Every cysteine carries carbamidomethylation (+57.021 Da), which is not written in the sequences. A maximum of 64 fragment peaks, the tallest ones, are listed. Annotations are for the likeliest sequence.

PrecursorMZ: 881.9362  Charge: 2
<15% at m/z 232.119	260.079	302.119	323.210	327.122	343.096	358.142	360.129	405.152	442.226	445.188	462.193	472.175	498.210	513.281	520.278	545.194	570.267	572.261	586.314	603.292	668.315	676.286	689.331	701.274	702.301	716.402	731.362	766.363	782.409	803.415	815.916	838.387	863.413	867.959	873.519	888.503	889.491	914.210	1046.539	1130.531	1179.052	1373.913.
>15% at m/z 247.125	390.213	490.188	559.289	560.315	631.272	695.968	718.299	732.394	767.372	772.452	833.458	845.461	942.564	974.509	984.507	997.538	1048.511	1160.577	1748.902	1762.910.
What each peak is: 732.394 y7 | 845.461 y8 | 974.509 y9 | 1160.577 y11 | 490.188 b4 | 603.292 b5 | 718.299 b6 | 472.175 b4-H2O
Likeliest peptide: CLTDLDAEIDSLAQAK (prob. 0.90)
Modified residues: only the fixed ones
Chemical formula: C73H123N19O29S
Mass error: +7.0 ppm
Share of listed intensity explained: 17%
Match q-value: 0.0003
Protein: Tektin-2 (Tekt2, Q922G7)
Protein positions: 81-96
Organism: Mus musculus

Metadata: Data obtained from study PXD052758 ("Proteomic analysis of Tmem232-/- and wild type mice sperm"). Sample organism: Mus musculus. Sample conditions: material: sperm from caudal epididymis; time: 8 weeks old; multiplexed genotypes: Tmem232 knockout and wild type. The enzyme used for digestion was trypsin. Run on timsTOF Pro. The software merged each recognised isotope cluster into one peak at charge 1.